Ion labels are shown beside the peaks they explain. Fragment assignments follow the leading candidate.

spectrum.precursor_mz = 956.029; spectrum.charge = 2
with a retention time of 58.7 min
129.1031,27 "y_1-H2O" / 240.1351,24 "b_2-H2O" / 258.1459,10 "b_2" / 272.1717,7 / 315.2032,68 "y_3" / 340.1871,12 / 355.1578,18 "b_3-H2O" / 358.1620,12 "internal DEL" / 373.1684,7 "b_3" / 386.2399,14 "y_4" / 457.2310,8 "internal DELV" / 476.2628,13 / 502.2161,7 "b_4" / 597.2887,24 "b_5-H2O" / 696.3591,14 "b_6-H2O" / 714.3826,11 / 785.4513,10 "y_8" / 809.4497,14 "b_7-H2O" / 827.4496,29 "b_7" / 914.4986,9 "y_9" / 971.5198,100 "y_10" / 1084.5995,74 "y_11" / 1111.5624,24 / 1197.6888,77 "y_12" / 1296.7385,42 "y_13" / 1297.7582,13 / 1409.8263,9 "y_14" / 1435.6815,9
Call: EKDELVILGEASQLAPAK
Reliability: almost certain, 99%
Mods: none
Calculated mass: 1910.0361 Da
Bonds covered: 11 of 17
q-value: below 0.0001
From protein: Uncharacterized protein (BruAb1_1798, Q57B70)
Order not shown by the fragments: E1-K2, A11-L14, P16-K18

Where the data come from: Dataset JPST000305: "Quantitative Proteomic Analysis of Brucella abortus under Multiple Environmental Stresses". Organism(s): Brucella abortus. The sample: strain: 104-M; material: cells. Proteins were cut into peptides with trypsin. Run on Q Exactive.